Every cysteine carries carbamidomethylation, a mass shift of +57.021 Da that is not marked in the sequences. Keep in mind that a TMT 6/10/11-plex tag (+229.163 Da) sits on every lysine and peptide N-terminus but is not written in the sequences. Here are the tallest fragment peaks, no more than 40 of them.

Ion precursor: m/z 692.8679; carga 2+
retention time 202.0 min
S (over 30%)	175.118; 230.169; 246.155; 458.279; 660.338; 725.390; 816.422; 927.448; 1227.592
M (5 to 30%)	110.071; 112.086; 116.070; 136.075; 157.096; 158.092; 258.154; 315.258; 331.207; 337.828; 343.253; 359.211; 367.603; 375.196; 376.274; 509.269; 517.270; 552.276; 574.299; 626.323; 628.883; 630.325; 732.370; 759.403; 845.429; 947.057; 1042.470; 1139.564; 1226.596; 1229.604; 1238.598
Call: LDSDVGPPEAR
Posterior probability: 0.99
Formula: C56[13C]4H98N15[15N]O21 | Monoisotopic mass: 1383.7197 Da | Mass error: +1.1 ppm | Explained intensity: 73% | Protein: Ion transport domain-containing protein (CHLRE_07g334300v5, A0A2K3DK55) | Location: 327-337 | Species: Chlamydomonas reinhardtii | Measured neutral mass: 1383.721 Da | Order not shown by the fragments: S3-D4
Matched peaks: {"b4": 660.34, "whole tag": 230.17, "y2": 246.16, "y7": 725.39, "y1": 175.12, "b6": 816.42, "y9": 927.45, "b2": 458.28, "y6": 626.32, "b5": 759.40, "b9": 1139.56, "y1-NH3": 158.09, "y5-NH3": 552.28, "b1": 343.25, "immonium R-NH3": 112.09, "y3": 375.20, "VG internal": 157.10, "a1": 315.26, "y10": 1042.47}

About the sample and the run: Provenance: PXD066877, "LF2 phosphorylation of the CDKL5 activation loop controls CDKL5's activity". Material from Chlamydomonas reinhardtii was analysed. Sample details: method: TMT 6-plex, Q Exactive Plus. Proteolysis was carried out with trypsin. Dissociation method: HCD.